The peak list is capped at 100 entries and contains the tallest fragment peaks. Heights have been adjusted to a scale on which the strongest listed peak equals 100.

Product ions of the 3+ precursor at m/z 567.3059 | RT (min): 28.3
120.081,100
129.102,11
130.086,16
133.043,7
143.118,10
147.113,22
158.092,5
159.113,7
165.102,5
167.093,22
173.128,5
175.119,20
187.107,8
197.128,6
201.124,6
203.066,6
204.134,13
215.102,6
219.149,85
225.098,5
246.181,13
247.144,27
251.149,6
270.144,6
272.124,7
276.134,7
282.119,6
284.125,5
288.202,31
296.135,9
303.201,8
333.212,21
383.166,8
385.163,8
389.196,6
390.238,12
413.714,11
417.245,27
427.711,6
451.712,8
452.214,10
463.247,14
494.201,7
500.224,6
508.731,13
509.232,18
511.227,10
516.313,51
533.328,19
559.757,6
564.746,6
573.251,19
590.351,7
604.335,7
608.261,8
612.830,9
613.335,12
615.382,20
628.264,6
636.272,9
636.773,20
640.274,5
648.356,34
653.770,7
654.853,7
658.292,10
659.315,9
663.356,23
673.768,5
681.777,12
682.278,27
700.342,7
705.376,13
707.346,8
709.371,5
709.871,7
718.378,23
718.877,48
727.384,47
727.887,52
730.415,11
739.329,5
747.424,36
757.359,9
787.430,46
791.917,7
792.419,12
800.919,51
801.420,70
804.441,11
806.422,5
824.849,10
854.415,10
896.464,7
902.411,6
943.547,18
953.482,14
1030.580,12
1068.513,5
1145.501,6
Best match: VFQTH(+57.02)SPVVDSISVK
Probability: 0.90
Other contenders: -
PTMs: carbamidomethylation on H5; Chemical formula: C76H122N20O24; Calculated monoisotopic mass: 1698.8941 Da; Matched intensity: 57%; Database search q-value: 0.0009; Order not shown by the fragments: S11-I12
Fragment assignments: Imm-F = 120.081 | y1-18 = 129.102 | y1-17 = 130.086 | y1 = 147.113 | SV-28 internal = 159.113 | SI-28 internal = 173.128 | SV internal = 187.107 | PV internal = 197.128 | SI internal = 201.124 | DS internal = 203.066 | VD internal = 215.102 | a2 = 219.149 | y2 = 246.181 | b2 = 247.144 | FQ internal = 276.134 | H(+57.02)S internal = 282.119 | TH(+57.02) internal = 296.135 | y3 = 333.212 | TH(+57.02)S internal = 383.166 | b7^2+ = 427.711 | QTH(+57.02)S internal = 511.227 | y5 = 533.328 | y11^2+ = 612.830 | y11^2+ M+1 = 613.335 | y6 = 648.356 | y12^2+ = 663.356 | y13-18^2+ = 718.378 | y13-17^2+ = 718.877 | y13^2+ = 727.384 | y13^2+ M+1 = 727.887 | y7 = 747.424 | b6 = 757.359 | y14-18^2+ = 791.917 | y14-18^2+ M+1 = 792.419 | y14^2+ = 800.919 | y14^2+ M+1 = 801.420 | b7 = 854.415 | y9 = 943.547 | b8 = 953.482 | y10 = 1030.580

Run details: Conditions of this sample: method: data-dependent acquisition. Proteolysis: trypsin. Fragmentation: HCD.